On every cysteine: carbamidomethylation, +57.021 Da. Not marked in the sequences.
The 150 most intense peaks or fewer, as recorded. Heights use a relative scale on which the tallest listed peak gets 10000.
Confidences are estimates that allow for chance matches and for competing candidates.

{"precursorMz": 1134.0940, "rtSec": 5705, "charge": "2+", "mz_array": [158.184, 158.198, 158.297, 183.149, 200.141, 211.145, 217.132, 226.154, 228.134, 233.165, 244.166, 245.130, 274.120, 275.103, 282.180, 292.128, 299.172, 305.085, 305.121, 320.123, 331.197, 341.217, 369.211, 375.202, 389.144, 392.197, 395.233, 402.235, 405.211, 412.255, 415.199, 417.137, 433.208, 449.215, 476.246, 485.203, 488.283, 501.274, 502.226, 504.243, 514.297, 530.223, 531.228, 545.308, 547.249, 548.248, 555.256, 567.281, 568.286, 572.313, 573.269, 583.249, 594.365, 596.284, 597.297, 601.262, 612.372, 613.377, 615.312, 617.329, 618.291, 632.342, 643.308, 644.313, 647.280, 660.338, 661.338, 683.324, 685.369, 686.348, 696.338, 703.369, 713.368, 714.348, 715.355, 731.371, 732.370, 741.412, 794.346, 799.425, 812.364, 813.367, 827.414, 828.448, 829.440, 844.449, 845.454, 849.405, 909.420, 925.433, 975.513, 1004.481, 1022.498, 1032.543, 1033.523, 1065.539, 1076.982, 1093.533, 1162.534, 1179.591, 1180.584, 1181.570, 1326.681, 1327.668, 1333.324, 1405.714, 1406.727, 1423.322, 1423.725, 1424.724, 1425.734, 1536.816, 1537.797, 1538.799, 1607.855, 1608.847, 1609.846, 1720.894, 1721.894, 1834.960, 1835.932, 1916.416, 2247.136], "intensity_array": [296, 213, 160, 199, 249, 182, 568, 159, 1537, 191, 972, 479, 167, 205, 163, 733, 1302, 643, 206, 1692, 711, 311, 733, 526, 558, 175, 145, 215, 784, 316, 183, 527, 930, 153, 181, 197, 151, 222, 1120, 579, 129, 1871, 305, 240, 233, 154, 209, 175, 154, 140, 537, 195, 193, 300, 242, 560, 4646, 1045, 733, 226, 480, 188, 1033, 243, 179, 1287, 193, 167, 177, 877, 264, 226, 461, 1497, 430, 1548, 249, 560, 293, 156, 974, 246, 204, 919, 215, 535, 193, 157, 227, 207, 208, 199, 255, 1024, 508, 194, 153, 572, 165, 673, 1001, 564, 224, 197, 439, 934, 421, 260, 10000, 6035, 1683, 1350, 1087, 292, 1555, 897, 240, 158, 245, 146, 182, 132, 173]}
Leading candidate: N[Deamidated]GFINLALPFFGFSEPIASPK, probability 95%
Mass error: +2.7 ppm; Matched intensity: 74%; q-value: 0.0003; Organism: Sordaria macrospora; Precursor neutral mass: 2266.173 Da
Fragment annotation:
* 183.149 = LP-28 internal
* 200.141 = IN-28 internal
* 211.145 = LP internal
* 217.132 = PF-28 internal
* 226.154 = y2-18
* 228.134 = IN internal
* 244.166 = y2
* 245.130 = PF internal
* 282.180 = ALP internal
* 292.128 = a3
* 299.172 = NLA internal
* 320.123 = b3
* 331.197 = y3
* 341.217 = INL internal
* 369.211 = PIAS internal
* 375.202 = FIN internal
* 392.197 = PFF internal
* 402.235 = y4
* 405.211 = a4
* 412.255 = INLA internal
* 415.199 = b4-18
* 433.208 = b4
* 449.215 = PFFG internal
* 488.283 = FINL internal
* 530.223 = b5-17
* 531.228 = b5-17 13C
* 547.249 = b5
* 548.248 = b5 13C
* 594.365 = y6-18
* 596.284 = PFFGF internal
* 612.372 = y6
* 613.377 = y6 13C
* 632.342 = a6
* 643.308 = b6-17
* 644.313 = b6-17 13C
* 660.338 = b6
* 661.338 = b6 13C
* 683.324 = PFFGFS internal
* 703.369 = y13-18^2+
* 713.368 = b7-18
* 714.348 = b7-17
* 715.355 = b7-17 13C
* 731.371 = b7
* 732.370 = b7 13C
* 741.412 = y7
* 828.448 = y8
* 844.449 = b8
* 845.454 = b8 13C
* 975.513 = y9
* 1032.543 = y10
* 1179.591 = y11
* 1326.681 = y12
* 1405.714 = y13-18
* 1406.727 = y13-18 13C
* 1423.725 = y13
* 1424.724 = y13 13C
* 1425.734 = y13 13C2
* 1536.816 = y14
* 1607.855 = y15
* 1608.847 = y15 13C
* 1609.846 = y15 13C2
* 1834.960 = y17

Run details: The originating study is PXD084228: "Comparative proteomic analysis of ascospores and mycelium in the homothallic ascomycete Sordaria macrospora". The specimen is from Sordaria macrospora. Recorded for this sample: genotype: wild type; medium: SWG medium. Protein cleavage by trypsin. Fragmentation was carried out by HCD, with Q Exactive HF as the instrument.